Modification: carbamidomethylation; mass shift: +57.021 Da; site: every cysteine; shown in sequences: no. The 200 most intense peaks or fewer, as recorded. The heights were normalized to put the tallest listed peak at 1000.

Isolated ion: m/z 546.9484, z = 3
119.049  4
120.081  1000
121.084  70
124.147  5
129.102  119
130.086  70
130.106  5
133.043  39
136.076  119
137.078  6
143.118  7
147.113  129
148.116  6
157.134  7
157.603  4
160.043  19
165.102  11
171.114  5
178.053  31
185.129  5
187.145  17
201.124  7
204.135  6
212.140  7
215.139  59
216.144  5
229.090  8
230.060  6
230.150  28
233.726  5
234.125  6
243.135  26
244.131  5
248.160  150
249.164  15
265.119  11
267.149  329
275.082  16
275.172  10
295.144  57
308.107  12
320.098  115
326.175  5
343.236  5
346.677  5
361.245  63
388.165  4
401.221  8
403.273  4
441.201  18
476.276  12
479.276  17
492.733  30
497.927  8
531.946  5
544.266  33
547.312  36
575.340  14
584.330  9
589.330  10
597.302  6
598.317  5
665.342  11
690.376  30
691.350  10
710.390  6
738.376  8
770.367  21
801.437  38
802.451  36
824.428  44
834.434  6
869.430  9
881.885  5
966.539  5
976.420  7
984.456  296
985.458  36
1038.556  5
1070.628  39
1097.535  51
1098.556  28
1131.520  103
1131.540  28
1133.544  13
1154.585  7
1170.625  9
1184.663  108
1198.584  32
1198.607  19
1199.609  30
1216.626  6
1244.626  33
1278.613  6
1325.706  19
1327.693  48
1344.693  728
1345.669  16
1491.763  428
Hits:
* FFCNLRPEVDITK (prob. 99%)
Mods: only the fixed ones | Precursor mass error: -0.1 ppm | Matched intensity: 70% | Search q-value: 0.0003 | Neutral mass: 1637.823 Da | Residues the ladder does not order: P7-E8
Annotation: 120.081 = immonium F | 121.084 = immonium F isotope | 129.102 = y1-H2O | 130.086 = y1-NH3 | 130.106 = y1-H2O isotope | 133.043 = immonium C(cam) | 147.113 = y1 | 148.116 = y1 isotope | 187.145 = int IT-CO | 215.139 = int IT | 216.144 = int IT isotope | 230.150 = y2-H2O | 248.160 = y2 | 249.164 = y2 isotope | 267.149 = a2 | 275.082 = int CN | 295.144 = b2 | 308.107 = int FC | 343.236 = y3-H2O | 361.245 = y3 | 388.165 = int CNL | 401.221 = y7++ | 441.201 = int PEVD | 476.276 = y4 | 479.276 = y8++ | 497.927 = y12+++ | 544.266 = int CNLR | 575.340 = y5 | 801.437 = y7 | 1070.628 = y9 | 1184.663 = y10 | 1344.693 = y11 | 1491.763 = y12

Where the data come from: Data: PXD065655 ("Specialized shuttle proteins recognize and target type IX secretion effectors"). Sample from Flavobacterium johnsoniae. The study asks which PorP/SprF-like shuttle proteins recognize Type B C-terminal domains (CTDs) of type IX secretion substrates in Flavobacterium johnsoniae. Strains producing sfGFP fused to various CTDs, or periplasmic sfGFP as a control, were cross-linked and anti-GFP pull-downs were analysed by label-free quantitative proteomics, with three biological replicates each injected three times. Experimental condition: strain: CJ1827 (streptomycin-resistant derivative of ATCC 17061); material: cell lysate; medium: Casitone Yeast Extract (CYE); extract: anti-GFP co-immunoprecipitation after DSSO cross-linking. The digest was prepared with trypsin. Instrument = Q Exactive Plus. The peak lists were processed by MaxQuant, which moves fragments of known charge to their 1+ m/z.